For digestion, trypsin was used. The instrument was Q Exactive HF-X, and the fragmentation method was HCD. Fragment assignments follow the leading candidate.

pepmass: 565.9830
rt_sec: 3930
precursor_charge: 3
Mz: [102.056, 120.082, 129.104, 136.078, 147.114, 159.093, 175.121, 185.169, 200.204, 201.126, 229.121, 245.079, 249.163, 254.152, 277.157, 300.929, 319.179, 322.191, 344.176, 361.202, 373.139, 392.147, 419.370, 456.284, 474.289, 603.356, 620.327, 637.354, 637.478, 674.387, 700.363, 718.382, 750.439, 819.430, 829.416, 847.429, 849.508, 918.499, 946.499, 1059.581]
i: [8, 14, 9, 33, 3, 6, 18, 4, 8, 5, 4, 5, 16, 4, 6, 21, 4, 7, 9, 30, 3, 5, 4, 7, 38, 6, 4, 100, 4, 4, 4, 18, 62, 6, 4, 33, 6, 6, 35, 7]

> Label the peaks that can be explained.
y1 +R at 175.121; y2 +W at 361.202; y3 +L at 474.289; y4 +Y at 637.354; y4 2+ at 319.179; y5 +I at 750.439; y6 +V at 849.508; b4 at 456.284; b5 +F at 603.356; b6 +D at 718.382; b7 +E at 847.429; b8 +V at 946.499; b9 +I at 1059.581; y2-NH3 at 344.176; y4-NH3 at 620.327; b7-H2O at 829.416; a7 at 819.430; a8 at 918.499; internal ID-CO at 201.126; internal ID at 229.121; internal DE at 245.079; internal IY-CO at 249.163; internal IY at 277.157; internal FDE at 392.147; immonium E at 102.056; immonium F at 120.082; immonium Y at 136.078; immonium W at 159.093

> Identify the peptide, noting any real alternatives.
  KIDVFDEVIYLWR 99%

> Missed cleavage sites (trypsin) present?
1 found, after K1.

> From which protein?
Bifunctional glycosyltransferase family 2 protein/CDP-glycerol:glycerophosphate glycerophosphotransferase (KII88_09650, A0AB35G1R0, Leuconostoc gelidum), residues 223 to 235; it is shared, with other genes numbering 1.

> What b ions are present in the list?
b4, b5, b6, b7, b8 and b9.

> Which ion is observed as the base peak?
The identity of the m/z 637.354 peak is y4: the last 4 residues (YLWR), charge 1+.